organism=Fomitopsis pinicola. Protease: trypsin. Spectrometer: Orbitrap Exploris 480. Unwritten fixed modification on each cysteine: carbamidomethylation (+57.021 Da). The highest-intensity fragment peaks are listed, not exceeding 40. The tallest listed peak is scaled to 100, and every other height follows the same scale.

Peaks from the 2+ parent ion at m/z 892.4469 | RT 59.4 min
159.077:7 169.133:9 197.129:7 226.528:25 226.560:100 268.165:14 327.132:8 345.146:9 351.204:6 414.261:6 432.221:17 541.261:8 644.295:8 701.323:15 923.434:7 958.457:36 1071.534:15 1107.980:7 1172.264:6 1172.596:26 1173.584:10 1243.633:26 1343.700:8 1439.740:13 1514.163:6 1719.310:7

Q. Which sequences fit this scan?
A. ASADPVATIGSIGPDGERA, very high

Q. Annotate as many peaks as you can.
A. 432.221 (y4); 644.295 (y6); 701.323 (y7); 958.457 (y10); 1071.534 (y11); 1172.596 (y12); 1243.633 (y13); 1439.740 (y15); 159.077 (b2); 345.146 (b4); 541.261 (b6); 327.132 (b4-H2O); 169.133 (internal-PV-CO); 197.129 (internal-PV); 268.165 (internal-PVA)

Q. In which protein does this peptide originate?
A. ATP citrate synthase (FOMPIDRAFT_1136654, S8F2S2, Fomitopsis schrenkii), residues 104 to 122.